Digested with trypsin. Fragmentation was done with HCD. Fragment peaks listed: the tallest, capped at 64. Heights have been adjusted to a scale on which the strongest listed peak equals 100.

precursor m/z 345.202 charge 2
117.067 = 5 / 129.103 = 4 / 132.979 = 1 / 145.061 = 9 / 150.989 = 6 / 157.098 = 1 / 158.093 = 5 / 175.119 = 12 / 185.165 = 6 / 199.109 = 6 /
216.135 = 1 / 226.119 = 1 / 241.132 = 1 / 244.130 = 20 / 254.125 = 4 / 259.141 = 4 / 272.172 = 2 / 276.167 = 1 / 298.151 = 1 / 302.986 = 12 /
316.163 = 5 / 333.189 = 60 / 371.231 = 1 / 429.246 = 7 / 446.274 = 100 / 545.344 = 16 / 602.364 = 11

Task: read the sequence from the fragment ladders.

Neutral precursor mass: 688.389 Da, from m/z 345.202 at charge 2+.

We read the y series from the C-terminus, starting from water plus a proton (19.018):
y1 175.119: +156.101 = R
y2 276.167: +101.048 = T
y3 333.189: +57.022 = G
y4 446.274: +113.085 = L/I
y5 545.344: +99.070 = V
y6 602.364: +57.020 = G
What is left from the last y ion to MH+: 87.03 = S

Beginning at a proton (1.007), read the b ions from the N-terminus:
b2 145.061: +144.054 = a gap that may be G + S (this step gives no order)
b3 244.130: +99.069 = V

Spectrum assigned to SGVLGTR (calc. 688.387 Da). Telling L from I takes more than these masses.

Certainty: almost certain
Peak identities: 117.07 [a2+], 129.10 [GV-CO internal], 145.06 [b2+], 157.10 [GV internal], 158.09 [y1-NH3+], 175.12 [y1+], 216.14 [a3+], 226.12 [b3-H2O+], 244.13 [b3+], 259.14 [y2-NH3+], 276.17 [y2+], 316.16 [y3-NH3+], 333.19 [y3+], 371.23 [VLGT internal], 429.25 [y4-NH3+], 446.27 [y4+], 545.34 [y5+], 602.36 [y6+]